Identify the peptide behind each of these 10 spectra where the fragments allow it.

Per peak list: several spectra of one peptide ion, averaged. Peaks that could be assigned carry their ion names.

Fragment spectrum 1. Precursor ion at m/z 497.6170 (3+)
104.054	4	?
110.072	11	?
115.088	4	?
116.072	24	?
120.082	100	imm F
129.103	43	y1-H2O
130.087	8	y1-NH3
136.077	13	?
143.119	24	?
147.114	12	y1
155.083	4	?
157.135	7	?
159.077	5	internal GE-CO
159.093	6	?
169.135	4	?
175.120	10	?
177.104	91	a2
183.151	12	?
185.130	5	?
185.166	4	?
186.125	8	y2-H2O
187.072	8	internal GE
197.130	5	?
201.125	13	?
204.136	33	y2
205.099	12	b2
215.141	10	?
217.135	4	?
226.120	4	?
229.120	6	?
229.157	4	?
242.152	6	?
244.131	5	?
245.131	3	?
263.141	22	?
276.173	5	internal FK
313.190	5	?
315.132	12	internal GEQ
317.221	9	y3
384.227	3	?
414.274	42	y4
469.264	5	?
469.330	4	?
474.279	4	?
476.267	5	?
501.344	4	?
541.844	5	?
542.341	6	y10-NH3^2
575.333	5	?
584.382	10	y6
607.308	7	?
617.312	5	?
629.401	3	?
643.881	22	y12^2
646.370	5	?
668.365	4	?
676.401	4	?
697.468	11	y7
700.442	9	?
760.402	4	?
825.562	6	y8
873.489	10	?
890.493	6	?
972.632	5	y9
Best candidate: GFGEQFKLGIPLGK (confident)

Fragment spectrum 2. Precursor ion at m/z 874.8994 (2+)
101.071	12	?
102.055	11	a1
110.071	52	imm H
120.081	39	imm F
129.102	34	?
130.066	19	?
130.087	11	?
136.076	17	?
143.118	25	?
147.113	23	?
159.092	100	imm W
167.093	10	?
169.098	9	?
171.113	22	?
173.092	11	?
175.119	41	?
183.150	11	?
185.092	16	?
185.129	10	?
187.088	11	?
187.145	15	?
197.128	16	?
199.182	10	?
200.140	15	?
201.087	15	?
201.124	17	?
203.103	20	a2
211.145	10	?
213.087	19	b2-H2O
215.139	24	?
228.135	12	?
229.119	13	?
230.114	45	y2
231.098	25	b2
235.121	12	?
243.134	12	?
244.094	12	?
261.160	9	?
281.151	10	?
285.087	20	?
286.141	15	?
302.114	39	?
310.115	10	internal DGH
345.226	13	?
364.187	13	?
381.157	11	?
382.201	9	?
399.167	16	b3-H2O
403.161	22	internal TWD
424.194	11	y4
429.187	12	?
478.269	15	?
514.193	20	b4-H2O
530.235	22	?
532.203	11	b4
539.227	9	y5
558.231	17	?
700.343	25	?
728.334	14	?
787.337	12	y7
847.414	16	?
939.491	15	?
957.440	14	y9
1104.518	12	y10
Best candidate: ETWDLFGITFDGHPN (confident)

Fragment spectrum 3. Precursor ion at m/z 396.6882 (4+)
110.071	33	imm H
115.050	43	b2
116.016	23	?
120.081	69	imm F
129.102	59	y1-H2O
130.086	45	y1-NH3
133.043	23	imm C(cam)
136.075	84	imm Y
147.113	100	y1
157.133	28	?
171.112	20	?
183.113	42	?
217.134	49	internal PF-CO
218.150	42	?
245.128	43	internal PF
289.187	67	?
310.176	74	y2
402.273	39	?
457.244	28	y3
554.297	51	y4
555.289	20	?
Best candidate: GGEAFHTGC[Carbamidomethyl]IPFYK (fairly confident)

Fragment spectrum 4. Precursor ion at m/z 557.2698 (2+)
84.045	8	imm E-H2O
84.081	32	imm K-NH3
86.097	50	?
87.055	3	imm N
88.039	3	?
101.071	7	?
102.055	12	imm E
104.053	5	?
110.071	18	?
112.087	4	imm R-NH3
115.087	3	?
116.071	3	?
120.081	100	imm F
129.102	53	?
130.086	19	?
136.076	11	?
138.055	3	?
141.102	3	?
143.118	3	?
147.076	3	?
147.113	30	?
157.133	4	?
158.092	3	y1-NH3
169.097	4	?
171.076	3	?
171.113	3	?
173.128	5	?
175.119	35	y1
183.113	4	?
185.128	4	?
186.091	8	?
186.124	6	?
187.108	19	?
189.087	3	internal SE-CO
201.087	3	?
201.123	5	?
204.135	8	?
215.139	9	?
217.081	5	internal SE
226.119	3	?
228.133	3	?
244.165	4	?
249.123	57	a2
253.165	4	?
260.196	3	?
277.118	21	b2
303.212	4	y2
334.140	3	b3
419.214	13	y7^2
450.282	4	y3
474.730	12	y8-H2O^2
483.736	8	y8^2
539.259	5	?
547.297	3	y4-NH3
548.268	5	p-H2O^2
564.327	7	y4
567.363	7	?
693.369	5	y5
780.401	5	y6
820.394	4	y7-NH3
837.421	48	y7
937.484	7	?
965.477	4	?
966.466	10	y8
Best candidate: FEGSENFKR (confident)

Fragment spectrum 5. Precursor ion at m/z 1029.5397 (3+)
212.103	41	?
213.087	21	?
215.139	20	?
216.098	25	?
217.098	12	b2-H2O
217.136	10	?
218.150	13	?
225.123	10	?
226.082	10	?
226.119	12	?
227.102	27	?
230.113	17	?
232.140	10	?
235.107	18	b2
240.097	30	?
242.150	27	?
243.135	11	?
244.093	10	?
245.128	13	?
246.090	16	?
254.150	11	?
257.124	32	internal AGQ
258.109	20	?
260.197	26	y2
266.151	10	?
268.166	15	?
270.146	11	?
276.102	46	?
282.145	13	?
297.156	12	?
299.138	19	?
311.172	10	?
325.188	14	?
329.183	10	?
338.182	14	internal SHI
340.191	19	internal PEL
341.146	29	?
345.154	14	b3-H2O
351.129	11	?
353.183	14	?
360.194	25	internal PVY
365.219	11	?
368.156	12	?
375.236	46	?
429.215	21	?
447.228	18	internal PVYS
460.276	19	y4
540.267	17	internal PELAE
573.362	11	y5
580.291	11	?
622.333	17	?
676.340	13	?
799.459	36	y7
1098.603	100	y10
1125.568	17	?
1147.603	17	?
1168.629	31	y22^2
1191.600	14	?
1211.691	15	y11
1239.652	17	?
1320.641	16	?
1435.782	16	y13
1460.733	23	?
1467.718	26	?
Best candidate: FSQTSSLPVYSVAGQVSHIPTTPELAELK (fairly confident)

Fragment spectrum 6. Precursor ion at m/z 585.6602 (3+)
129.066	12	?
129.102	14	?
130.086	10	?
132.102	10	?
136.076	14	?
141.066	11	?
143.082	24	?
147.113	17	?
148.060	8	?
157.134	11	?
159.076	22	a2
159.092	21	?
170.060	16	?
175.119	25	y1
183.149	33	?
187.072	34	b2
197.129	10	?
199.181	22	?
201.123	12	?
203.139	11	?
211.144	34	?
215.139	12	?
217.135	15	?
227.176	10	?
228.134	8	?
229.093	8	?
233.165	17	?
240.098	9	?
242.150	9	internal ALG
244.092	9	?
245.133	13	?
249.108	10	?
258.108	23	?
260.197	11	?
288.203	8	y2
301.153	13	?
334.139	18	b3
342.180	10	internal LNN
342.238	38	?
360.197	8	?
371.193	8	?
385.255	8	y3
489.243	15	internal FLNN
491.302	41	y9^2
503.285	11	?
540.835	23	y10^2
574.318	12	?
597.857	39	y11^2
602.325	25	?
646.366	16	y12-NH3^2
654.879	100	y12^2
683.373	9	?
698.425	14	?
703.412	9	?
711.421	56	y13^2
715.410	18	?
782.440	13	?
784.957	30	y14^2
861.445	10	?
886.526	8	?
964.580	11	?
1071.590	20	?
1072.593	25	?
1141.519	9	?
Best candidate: GEFLNNVAQALGRPLR (confident)

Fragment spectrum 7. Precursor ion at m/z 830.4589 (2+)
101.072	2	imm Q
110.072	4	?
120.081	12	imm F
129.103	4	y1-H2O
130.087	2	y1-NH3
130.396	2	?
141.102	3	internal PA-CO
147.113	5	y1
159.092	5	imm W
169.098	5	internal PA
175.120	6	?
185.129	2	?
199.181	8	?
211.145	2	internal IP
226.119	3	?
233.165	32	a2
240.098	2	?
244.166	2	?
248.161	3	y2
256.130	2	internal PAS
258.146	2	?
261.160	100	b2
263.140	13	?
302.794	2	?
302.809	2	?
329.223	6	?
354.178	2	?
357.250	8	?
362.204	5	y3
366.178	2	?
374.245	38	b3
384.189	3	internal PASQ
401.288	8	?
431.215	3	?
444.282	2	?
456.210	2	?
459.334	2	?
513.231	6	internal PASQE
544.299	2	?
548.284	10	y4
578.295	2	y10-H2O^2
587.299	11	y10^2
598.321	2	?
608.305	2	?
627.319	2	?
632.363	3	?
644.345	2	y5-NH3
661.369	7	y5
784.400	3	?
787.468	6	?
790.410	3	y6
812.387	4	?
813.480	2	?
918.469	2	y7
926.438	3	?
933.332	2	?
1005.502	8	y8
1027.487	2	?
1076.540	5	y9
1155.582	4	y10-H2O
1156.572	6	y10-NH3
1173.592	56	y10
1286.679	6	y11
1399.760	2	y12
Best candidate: FLIIPASQELWNTK (confident)

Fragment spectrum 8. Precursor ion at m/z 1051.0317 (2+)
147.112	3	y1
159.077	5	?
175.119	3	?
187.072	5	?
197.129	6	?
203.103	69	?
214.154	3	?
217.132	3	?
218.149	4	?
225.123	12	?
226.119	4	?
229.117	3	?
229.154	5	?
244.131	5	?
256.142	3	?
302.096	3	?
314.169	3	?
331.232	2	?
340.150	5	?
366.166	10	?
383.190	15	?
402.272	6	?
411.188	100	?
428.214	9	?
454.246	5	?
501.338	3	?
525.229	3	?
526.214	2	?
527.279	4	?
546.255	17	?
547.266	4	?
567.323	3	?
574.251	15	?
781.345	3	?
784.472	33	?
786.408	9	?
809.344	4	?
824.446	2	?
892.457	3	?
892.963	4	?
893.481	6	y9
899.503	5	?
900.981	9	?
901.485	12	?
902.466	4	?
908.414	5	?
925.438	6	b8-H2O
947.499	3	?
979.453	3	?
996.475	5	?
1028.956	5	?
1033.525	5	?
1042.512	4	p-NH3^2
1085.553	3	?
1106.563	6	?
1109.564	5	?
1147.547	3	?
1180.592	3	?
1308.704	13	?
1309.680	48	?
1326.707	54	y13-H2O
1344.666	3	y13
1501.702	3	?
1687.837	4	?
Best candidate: E[Glu->pyro-Glu]YLQQLGEHQTTSIGSSLK (tentative)

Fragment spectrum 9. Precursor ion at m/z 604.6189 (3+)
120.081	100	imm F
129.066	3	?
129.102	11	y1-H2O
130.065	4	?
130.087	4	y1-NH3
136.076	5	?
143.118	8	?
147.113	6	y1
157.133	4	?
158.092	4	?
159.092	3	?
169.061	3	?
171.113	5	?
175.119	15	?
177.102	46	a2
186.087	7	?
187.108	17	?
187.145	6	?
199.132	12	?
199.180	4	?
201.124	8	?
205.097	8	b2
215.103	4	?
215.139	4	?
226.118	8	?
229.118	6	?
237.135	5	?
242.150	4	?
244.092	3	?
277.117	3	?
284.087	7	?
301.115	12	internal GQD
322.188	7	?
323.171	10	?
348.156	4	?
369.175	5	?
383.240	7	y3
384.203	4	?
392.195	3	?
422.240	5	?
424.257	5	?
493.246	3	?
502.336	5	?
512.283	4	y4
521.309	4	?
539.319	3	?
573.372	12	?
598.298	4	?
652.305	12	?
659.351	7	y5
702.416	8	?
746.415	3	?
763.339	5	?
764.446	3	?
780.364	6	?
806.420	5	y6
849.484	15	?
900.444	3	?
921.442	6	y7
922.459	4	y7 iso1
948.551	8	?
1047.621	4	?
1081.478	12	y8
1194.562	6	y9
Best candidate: GFGQDLLC[Carbamidomethyl]DFFEHVK (confident)

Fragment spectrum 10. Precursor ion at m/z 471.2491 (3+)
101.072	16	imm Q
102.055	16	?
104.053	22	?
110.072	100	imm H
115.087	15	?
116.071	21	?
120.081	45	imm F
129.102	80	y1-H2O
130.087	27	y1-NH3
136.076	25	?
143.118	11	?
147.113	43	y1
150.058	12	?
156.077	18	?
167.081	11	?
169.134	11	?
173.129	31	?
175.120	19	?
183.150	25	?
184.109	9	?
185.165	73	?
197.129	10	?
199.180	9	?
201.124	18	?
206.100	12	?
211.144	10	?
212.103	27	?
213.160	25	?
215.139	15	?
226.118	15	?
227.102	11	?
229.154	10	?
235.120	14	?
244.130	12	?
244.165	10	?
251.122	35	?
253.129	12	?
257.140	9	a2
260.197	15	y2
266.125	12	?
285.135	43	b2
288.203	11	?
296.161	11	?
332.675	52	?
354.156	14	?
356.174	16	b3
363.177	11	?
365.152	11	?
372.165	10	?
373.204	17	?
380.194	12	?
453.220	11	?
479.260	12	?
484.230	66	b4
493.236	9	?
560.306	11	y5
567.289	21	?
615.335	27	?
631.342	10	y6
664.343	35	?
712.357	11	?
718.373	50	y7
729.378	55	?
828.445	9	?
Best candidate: FHAQPLSANDALK (confident)

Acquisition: The sample was sourced from Escherichia coli. Fragmentation by HCD.